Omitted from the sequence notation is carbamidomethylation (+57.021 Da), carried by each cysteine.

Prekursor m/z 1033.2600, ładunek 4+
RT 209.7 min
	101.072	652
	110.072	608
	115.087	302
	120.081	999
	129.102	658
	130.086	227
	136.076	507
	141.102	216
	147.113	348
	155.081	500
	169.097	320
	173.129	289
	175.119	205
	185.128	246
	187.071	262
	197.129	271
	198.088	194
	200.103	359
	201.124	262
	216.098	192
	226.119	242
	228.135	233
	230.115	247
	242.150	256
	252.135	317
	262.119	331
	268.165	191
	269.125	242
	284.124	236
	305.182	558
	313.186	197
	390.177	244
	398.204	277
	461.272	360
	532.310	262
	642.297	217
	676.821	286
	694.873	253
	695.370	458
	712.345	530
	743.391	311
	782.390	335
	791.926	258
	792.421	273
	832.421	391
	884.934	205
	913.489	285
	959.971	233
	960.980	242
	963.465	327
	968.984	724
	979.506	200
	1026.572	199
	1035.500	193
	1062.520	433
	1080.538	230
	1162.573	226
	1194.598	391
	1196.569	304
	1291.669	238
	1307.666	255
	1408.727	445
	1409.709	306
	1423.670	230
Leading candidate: FNQAIAHPGEMVGALAAQSLGEPATQMTLNTFHYAGVSAK with an M+1 precursor
Confidence: 0.45
Alternatives: FNQAIAHPGEMVGALAAQ(deam)SLGEPATQMTLNTFHYAGVSAK, probability 0.40; none of these, probability 0.15
Species: Homo sapiens
Peak assignments (top candidate):
mz,ion
147.113,y1
305.182,y3
461.272,y5
532.310,y6
695.370,y7
832.421,y8
979.506,y9
1080.538,y10
1194.598,y11
1307.666,y12
1408.727,y13
884.934,y16++
968.984,y18++
262.119,b2
390.177,b3
782.390,b7
1196.569,b11
676.821,b13++
1423.670,b14
712.345,b14++
129.102,y1-H2O
130.086,y1-NH3
201.124,y2-NH3
1062.520,y10-H2O
959.971,y18-H2O++
141.102,internal PA-CO
155.081,internal PG
169.097,internal PA
185.128,internal AI
187.071,internal GE
198.088,internal QS-H2O
200.103,internal QA
216.098,internal QS
228.135,internal LN
230.115,internal TQ
242.150,internal GAL
284.124,internal PGE
313.186,internal QAI
398.204,internal PATQ
101.072,imm. Q
110.072,imm. H
120.081,imm. F
136.076,imm. Y

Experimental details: The sample was taken from Homo sapiens. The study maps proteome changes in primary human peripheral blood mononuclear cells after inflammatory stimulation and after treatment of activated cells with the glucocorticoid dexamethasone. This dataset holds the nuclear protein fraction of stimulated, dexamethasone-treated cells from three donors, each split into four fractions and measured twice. Conditions of this sample: material: peripheral blood mononuclear cells; treatment: inflammatory stimulation plus dexamethasone; extract: nuclear proteins; method: Q Exactive LC-MS/MS. The protease here was trypsin. Fragmentation | HCD.